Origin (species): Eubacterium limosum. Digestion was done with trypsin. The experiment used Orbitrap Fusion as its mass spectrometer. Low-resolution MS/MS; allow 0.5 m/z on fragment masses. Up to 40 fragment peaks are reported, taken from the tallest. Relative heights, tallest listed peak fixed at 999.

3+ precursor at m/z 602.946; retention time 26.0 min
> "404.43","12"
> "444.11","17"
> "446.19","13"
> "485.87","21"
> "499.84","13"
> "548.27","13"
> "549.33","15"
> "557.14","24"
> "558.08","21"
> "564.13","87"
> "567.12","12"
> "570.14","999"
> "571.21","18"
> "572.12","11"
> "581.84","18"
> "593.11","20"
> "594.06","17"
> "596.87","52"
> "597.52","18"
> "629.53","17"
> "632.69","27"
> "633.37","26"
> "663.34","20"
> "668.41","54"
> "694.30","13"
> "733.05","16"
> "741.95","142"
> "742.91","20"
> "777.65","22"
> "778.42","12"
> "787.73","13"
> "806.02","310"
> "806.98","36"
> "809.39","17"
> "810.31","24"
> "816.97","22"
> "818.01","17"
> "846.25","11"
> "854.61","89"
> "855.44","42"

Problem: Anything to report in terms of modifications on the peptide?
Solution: Yes, list carbamidomethylation on C9.

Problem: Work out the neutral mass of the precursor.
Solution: 1805.816 Da, the result of (m/z minus 1.00728) times 3.

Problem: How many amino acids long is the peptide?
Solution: 17 residues.

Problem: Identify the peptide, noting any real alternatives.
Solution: VPGAFAGTC[Carbamidomethyl]HDTFAAER
P(correct): 99%

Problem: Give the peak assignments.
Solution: 593.11 -> y5, 632.69 -> y11 2+, 668.41 -> y12 2+ +A, 741.95 -> y13 2+ +F, 777.65 -> y14 2+ +A, 806.02 -> y15 2+ +G, 854.61 -> y16 2+ +P, 570.14 -> y16 3+, 816.97 -> b16 2+, 564.13 -> y16-H2O 3+

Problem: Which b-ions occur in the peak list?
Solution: b16.

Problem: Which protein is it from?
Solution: Ribose-5-phosphate isomerase (B2M23_01950, A0AAC9QRL3), residues 78 to 94.

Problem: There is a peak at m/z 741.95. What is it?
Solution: The identity of the m/z 741.95 peak is y13 2+: the last 13 residues (FAGTCHDTFAAER), charge 2+.